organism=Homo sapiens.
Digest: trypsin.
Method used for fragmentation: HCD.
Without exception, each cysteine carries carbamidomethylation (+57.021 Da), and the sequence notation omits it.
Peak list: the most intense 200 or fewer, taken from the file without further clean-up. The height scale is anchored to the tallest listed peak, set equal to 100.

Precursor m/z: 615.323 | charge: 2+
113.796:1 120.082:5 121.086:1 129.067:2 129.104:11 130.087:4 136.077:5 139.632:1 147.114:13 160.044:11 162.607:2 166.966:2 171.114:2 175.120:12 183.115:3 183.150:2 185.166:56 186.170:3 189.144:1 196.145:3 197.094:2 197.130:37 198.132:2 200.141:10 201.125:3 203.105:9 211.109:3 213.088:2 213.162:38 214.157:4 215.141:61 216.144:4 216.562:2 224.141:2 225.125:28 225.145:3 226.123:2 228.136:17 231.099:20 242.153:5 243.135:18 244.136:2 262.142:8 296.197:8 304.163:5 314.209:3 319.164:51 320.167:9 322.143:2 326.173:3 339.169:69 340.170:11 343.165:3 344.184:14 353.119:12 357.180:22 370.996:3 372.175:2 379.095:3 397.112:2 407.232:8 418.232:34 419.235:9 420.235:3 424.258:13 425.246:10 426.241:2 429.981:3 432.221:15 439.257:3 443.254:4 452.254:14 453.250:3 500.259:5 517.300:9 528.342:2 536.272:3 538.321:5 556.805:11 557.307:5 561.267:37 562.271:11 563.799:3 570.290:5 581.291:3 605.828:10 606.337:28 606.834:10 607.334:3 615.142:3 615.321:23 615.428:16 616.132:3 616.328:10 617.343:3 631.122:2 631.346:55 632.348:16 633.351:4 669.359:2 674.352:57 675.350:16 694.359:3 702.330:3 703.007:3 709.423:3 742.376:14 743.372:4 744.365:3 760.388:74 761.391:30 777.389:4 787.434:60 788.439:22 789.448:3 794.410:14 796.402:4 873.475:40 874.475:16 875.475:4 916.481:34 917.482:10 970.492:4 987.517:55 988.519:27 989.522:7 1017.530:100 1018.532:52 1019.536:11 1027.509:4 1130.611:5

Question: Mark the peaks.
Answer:
| m/z | ion |
|---|---|
| 147.114 | y1 |
| 262.142 | y2 |
| 319.164 | y3 |
| 418.232 | y4 |
| 517.300 | y5 |
| 631.346 | y6 |
| 760.388 | y7 |
| 873.475 | y8 |
| 987.517 | y9 |
| 243.135 | b2 |
| 357.180 | b3 |
| 129.104 | y1-H2O |
| 130.087 | y1-NH3 |
| 742.376 | y7-H2O |
| 970.492 | y9-NH3 |
| 225.125 | b2-H2O |
| 339.169 | b3-H2O |
| 452.254 | b4-H2O |
| 794.410 | b7-H2O |
| 215.141 | a2 |
| 200.141 | internal-LN-CO |
| 228.136 | internal-LN |
| 343.165 | internal-ENV |
| 216.144 | a2 isotope |
| 244.136 | b2 isotope |
| 320.167 | y3 isotope |
| 340.170 | b3-H2O isotope |
| 419.235 | y4 isotope |
| 420.235 | y4 2nd isotope |
| 632.348 | y6 isotope |
| 633.351 | y6 2nd isotope |
| 761.391 | y7 isotope |
| 874.475 | y8 isotope |
| 875.475 | y8 2nd isotope |
| 988.519 | y9 isotope |
| 989.522 | y9 2nd isotope |

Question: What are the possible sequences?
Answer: Q(deam)LNLENVVGDK
Probability correct: 0.99
Competing matches: -

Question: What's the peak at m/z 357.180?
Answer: For m/z 357.180, the assignment is b3: the first 3 residues (QLN), charge 1+.

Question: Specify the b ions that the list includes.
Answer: b2 and b3.

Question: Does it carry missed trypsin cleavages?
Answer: There are none.

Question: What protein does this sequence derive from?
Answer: Origin recognition complex subunit 4 (ORC4, O43929), residues 117 to 127.